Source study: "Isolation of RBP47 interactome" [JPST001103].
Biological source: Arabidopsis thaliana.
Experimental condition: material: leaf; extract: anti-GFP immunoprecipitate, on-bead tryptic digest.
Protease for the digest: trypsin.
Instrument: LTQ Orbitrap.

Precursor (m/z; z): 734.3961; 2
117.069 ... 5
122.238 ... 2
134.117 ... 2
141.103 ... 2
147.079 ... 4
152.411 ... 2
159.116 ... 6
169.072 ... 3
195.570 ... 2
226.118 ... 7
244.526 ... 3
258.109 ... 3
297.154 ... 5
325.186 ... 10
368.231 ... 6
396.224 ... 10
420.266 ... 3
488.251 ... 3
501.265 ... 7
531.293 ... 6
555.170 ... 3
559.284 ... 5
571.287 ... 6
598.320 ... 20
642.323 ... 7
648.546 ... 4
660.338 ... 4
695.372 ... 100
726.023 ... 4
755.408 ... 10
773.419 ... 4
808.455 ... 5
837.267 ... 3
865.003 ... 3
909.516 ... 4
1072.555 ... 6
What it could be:
1. APQVYTIPPPKEQ | high, 99%
Modifications: none; Backbone bonds with an ion: 7 of 12; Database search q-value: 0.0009; Residues whose order the peaks leave open: A1-Q3, P10-Q13
Annotation: a2 at 141.10; PQ internal at 226.12; y2-H2O at 258.11; b3 at 297.15; PQV internal at 325.19; a4 at 368.23; b4 at 396.22; PQVY internal at 488.25; y4 at 501.27; a5 at 531.29; b5 at 559.28; y5 at 598.32; b6-H2O at 642.32; b6 at 660.34; y6 at 695.37; b7-H2O at 755.41; b7 at 773.42; y7 at 808.46; y9 at 1072.56